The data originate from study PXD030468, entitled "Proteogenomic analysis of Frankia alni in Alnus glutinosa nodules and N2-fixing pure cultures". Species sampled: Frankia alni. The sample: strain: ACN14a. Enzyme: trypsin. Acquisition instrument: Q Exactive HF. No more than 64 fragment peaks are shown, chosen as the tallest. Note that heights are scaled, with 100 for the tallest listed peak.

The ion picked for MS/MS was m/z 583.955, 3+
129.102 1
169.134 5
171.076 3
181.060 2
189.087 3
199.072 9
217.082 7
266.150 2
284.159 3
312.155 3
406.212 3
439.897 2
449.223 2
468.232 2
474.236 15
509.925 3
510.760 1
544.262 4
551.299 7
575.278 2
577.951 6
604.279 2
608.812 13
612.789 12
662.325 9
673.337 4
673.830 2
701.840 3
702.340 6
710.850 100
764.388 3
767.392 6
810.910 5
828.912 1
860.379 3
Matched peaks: 189.087: a2 | 199.072: b2-H2O | 217.082: b2 | 312.155: b3-H2O | 474.236: y13+++ | 544.262: y10++ | 577.951: parent-H2O+++ | 604.279: y11-NH3++ | 612.789: y11++ | 662.325: y12++ | 701.840: y13-H2O++ | 702.340: y13-NH3++ | 710.850: y13++ | 764.388: b14-H2O++ | 767.392: y14++ | 810.910: y15++ | 828.912: b15-H2O++ | 860.379: y8
Plausible peptides:
1) ESIPVHRAPARTDDEG [90%]
Formula: C72H116N24O27; Theoretical neutral mass: 1748.8442 Da; Bonds covered: 7 of 15; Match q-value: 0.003; Organism: Frankia alni; Precursor neutral mass: 1748.843 Da; Order taken from the database: R7-A8, P9-G16